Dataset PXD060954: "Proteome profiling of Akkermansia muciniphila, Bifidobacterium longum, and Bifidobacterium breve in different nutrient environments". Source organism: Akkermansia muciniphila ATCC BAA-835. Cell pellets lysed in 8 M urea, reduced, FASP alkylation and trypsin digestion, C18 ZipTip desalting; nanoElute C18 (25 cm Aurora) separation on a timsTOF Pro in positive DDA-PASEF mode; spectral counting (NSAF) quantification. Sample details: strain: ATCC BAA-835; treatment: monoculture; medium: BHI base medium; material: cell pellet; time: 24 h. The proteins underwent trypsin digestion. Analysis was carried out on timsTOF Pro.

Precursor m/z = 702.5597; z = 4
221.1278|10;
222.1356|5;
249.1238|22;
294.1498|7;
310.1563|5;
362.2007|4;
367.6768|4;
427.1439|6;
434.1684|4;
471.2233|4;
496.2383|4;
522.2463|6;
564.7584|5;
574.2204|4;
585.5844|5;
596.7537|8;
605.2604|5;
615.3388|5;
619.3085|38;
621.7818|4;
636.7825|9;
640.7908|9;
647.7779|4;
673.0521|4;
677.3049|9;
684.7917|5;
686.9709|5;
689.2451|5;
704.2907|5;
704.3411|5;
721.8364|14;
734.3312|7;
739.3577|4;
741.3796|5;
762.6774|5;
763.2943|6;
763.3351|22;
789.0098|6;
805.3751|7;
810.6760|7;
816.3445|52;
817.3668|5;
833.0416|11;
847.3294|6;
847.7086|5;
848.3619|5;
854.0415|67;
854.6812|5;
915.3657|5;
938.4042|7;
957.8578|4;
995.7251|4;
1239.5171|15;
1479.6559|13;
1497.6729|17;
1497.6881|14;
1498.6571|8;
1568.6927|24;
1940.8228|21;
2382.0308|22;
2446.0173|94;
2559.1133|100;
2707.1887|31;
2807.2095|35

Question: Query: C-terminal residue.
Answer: K, that is, lysine.

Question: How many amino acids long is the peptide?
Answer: Length: 24 residues.

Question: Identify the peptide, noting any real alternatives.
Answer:
  TFIC(cam)SEKEEDAGPTNHWADPVEM(ox)K | 99%

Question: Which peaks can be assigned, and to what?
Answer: y2 = 294.1498, y5 = 619.3085, y5²⁺ = 310.1563, y6 = 734.3312, y6²⁺ = 367.6768, y7 = 805.3751, y8²⁺ = 496.2383, y9²⁺ = 564.7584, y10²⁺ = 621.7818, y13 = 1497.6729, y14 = 1568.6927, y21 = 2446.0173, y22 = 2559.1133, b2 = 249.1238, b3 = 362.2007, b4 = 522.2463, b10 = 1239.5171, b20³⁺ = 762.6774, y7-CH4SO = 741.3796, y13-H2O = 1479.6559, y21-CH4SO = 2382.0308, a2 = 221.1278, parent = 2807.2095

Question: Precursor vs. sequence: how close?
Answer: Error -4.2 ppm vs. calculated m/z 702.5626.